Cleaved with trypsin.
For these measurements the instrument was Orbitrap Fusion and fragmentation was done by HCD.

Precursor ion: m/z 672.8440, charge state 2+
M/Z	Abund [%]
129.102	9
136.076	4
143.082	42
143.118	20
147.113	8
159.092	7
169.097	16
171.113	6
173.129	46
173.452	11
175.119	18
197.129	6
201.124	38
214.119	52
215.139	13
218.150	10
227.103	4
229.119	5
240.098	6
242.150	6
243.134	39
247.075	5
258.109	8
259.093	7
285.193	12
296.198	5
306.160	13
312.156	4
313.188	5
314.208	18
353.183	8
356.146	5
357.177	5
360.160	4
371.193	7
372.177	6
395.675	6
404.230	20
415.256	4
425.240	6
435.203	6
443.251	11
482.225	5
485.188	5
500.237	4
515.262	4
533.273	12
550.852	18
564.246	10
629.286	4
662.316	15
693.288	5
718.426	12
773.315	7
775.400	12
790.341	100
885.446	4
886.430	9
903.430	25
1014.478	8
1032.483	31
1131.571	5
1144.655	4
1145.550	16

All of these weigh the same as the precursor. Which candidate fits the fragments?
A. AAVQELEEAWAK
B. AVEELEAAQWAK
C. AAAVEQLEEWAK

AAAVEQLEEWAK, candidate C. A count of matched b and y ions gives 5 for A, 4 for B and 10 for C.

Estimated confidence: very strong, 99%
Peak identities: 214.119 b3+ | 143.082 b2+ | 201.124 y2-NH3+ | 404.230 y3+ | 662.316 y5+ | 775.400 y6+ | 533.273 y4+ | 285.193 a4+ | 218.150 y2+ | 129.102 y1-H2O+ | 886.430 y7-NH3+ | 353.183 internal EQL-H2O | 147.113 y1+ | 371.193 internal EQL | 159.092 immonium W | 372.177 internal LEE | 242.150 internal AAV | 313.188 b4+ | 1131.571 y9+ | 357.177 internal VEQ | 500.237 internal EQLE | 515.262 y4-H2O+ | 885.446 y7-H2O+
Probably mixed in: SILEIPEEEMR (2+), giving 175.119 y1+ | 306.160 y2+ | 314.208 b3+ | 435.203 y3+ | 443.251 b4+ | 564.246 y4+ | 693.288 y5+ | 790.341 y6+ | 903.430 y7+ | 1145.550 y9+